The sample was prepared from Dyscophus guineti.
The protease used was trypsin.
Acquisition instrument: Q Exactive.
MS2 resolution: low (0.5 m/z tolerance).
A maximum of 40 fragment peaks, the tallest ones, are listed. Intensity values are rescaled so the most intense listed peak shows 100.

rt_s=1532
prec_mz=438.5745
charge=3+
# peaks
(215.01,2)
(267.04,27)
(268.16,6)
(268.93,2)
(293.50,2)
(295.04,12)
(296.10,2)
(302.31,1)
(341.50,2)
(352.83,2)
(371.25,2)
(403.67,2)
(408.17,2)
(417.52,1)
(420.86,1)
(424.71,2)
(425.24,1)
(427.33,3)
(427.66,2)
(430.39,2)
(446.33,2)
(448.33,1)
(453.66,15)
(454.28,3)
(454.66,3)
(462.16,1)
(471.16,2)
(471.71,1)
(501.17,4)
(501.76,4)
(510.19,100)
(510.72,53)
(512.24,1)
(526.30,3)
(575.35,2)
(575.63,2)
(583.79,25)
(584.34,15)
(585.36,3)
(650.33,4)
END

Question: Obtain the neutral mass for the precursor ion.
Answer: Taking the proton mass 1.00728 off the m/z and then multiplying by 3 gives 1312.702 Da.

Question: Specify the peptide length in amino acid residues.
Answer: 11 amino acid residues.

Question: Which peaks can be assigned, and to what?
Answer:
  453.66 y(8) 2+
  510.19 y(9) 2+
  583.79 y(10) 2+
  295.04 b(2)
  267.04 a(2)

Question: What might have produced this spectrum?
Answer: FFITSDKTNLK
Chance of being right: 0.99

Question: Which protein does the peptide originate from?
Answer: PRIT domain-containing protein (A0AAU7BBB6), residues 2036 to 2046.